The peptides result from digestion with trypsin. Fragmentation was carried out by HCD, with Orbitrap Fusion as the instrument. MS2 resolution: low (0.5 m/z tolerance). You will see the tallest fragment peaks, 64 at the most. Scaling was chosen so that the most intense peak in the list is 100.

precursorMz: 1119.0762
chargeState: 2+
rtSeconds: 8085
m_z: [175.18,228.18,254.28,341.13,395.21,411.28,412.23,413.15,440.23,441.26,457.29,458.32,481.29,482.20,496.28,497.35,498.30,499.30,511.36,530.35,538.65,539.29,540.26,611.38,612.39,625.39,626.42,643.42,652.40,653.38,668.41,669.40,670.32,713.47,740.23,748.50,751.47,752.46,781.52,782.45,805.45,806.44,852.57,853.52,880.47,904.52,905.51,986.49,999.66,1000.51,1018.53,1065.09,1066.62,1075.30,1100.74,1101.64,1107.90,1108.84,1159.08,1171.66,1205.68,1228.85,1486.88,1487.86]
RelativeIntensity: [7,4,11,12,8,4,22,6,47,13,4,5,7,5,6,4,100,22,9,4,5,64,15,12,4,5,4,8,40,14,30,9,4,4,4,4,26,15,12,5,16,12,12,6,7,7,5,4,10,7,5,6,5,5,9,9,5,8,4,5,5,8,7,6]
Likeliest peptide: (pyro)-QNDVVLVEEGATFAIGLPPER
Estimated probability: 99%
Elemental formula: C100H157N25O33
Calculated mass: 2236.1376 Da
Precursor mass error: +0.1 ppm
Intensity explained: 75%
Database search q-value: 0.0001
Neutral mass: 2236.138 Da
Marked peaks: 175.18 y1, 498.30 y4, 611.38 y5, 668.41 y6, 781.52 y7, 852.57 y8, 999.66 y9, 1100.74 y10, 1171.66 y11, 1228.85 y12, 1486.88 y14, 341.13 b3, 440.23 b4, 539.29 b5, 652.40 b6, 751.47 b7, 880.47 b8, 1066.62 b10, 481.29 y4-NH3, 412.23 a4, 511.36 a5, 441.26 b4+i, 499.30 y4+i, 540.26 b5+i, 612.39 y5+i, 653.38 b6+i, 669.40 y6+i, 752.46 b7+i, 782.45 y7+i, 853.52 y8+i, 1000.51 y9+i, 1487.86 y14+i